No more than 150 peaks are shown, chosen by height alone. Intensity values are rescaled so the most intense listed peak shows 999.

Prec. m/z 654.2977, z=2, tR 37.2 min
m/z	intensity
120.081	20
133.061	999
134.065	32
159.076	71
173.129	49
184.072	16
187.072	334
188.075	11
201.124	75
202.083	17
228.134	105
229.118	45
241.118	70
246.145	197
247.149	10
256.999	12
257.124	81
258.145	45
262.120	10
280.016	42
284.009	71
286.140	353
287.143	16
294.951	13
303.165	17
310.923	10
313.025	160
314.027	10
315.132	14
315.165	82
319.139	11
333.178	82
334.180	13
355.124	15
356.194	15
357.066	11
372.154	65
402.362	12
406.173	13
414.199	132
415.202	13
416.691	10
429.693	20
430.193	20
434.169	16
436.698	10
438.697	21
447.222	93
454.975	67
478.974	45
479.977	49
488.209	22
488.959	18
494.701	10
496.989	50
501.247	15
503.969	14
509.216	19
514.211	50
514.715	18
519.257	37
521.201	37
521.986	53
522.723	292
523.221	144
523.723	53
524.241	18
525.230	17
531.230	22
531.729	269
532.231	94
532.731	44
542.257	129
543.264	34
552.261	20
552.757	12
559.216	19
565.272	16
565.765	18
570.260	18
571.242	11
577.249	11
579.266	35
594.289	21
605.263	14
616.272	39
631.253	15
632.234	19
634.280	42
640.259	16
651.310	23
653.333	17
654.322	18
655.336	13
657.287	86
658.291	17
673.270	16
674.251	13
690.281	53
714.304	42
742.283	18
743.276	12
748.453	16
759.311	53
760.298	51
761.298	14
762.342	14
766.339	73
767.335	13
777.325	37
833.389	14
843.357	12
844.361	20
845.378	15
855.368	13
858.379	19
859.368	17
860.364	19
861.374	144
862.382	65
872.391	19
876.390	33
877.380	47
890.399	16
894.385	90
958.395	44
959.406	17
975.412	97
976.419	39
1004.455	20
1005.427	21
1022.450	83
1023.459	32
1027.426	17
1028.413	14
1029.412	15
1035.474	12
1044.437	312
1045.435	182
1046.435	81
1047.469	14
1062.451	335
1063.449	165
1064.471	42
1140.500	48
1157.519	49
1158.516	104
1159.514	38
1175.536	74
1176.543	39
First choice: DAVQQDGFNSLN
Posterior probability: 99%
Modified residues: none | Elemental formula: C54H82N16O22 | Theoretical neutral mass: 1306.5790 Da | Precursor error: +1.4 ppm | Source protein: Serine/threonine-protein phosphatase 2B catalytic subunit beta isoform (PPP3CB, P16298) | Protein positions: 497-508 | Observed mass: 1306.581 Da
Annotation:
* 120.08 = imm(F)
* 133.06 = y1
* 134.07 = y1 13C
* 159.08 = a2
* 173.13 = internal SL-28
* 184.07 = internal NS-18
* 187.07 = b2
* 188.08 = b2 13C
* 201.12 = internal SL
* 202.08 = internal NS
* 228.13 = y2-18
* 229.12 = y2-17
* 246.15 = y2
* 247.15 = y2 13C
* 257.12 = internal QQ
* 258.15 = a3
* 262.12 = internal FN
* 286.14 = b3
* 287.14 = b3 13C
* 315.17 = y3-18
* 319.14 = internal GFN
* 333.18 = y3
* 334.18 = y3 13C
* 356.19 = internal VQQ
* 372.15 = internal QQD
* 406.17 = internal GFNS
* 414.20 = b4
* 415.20 = b4 13C
* 430.19 = y4-17
* 434.17 = internal DGFN
* 447.22 = y4
* 524.24 = b5-18
* 525.23 = b5-17
* 542.26 = b5
* 543.26 = b5 13C
* 594.29 = y5
* 634.28 = y6-17
* 640.26 = b6-17
* 651.31 = y6
* 657.29 = b6
* 658.29 = b6 13C
* 714.30 = b7
* 766.34 = y7
* 767.34 = y7 13C
* 843.36 = b8-18
* 861.37 = b8
* 862.38 = b8 13C
* 876.39 = y8-18
* 958.40 = b9-17
* 959.41 = b9-17 13C
* 975.41 = b9
* 976.42 = b9 13C
* 1005.43 = y9-17
* 1022.45 = y9
* 1023.46 = y9 13C
* 1044.44 = b10-18
* 1045.44 = b10-18 13C
* 1046.44 = b10-18 13C2
* 1062.45 = b10
* 1063.45 = b10 13C
* 1157.52 = b11-18
* 1158.52 = b11-17
* 1159.51 = b11-17 13C
* 1175.54 = b11
* 1176.54 = b11 13C

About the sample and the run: organism=Homo sapiens. Fragmentation method: HCD.